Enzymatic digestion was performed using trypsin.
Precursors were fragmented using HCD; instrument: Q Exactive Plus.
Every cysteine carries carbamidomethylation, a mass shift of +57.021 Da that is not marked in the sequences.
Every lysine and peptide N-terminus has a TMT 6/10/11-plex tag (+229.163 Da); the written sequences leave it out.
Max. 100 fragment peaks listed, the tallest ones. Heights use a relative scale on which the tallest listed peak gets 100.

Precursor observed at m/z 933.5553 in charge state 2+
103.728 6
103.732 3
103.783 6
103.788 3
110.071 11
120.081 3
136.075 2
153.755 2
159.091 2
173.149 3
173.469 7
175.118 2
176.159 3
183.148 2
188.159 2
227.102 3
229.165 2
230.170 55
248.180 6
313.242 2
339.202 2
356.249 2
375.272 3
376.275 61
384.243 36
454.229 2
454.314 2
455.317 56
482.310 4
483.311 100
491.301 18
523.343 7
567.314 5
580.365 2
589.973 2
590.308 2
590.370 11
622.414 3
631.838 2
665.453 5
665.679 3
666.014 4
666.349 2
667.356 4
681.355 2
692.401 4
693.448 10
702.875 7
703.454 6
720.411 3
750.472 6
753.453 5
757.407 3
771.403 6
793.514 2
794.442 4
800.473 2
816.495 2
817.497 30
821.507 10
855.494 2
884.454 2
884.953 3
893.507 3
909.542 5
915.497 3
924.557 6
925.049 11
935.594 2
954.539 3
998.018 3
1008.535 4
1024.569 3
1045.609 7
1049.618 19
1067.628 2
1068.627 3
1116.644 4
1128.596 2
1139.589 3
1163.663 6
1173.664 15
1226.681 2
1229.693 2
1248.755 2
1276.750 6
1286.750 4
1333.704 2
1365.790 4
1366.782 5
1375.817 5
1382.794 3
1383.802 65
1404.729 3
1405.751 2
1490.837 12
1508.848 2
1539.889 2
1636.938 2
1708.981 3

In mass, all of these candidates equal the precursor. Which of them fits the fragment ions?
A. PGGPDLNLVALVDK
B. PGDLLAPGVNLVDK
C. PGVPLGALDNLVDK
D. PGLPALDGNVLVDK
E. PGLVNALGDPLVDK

C, PGVPLGALDNLVDK.

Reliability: very strong, 99%
Assigned peaks: 376.275 is y1, 491.301 is y2, 590.370 is y3, 703.454 is y4, 817.497 is y5, 1045.609 is y7, 1116.644 is y8, 1173.664 is y9, 1286.750 is y10, 1383.802 is y11, 692.401 is y11^2+, 1539.889 is y13, 384.243 is b2, 483.311 is b3, 580.365 is b4, 693.448 is b5, 750.472 is b6, 821.507 is b7, 1049.618 is b9, 1163.663 is b10, 1276.750 is b11, 1375.817 is b12, 1490.837 is b13, 800.473 is y5-17, 915.497 is y6-17, 1365.790 is y11-18, 1366.782 is y11-17, 356.249 is a2, 455.317 is a3, 665.453 is a5, 793.514 is a7, 1248.755 is a11, 924.557 is precursor-18^2+, 925.049 is precursor-17^2+, 339.202 is internal PLGA, 567.314 is internal PLGALD, 230.170 is cleaved tag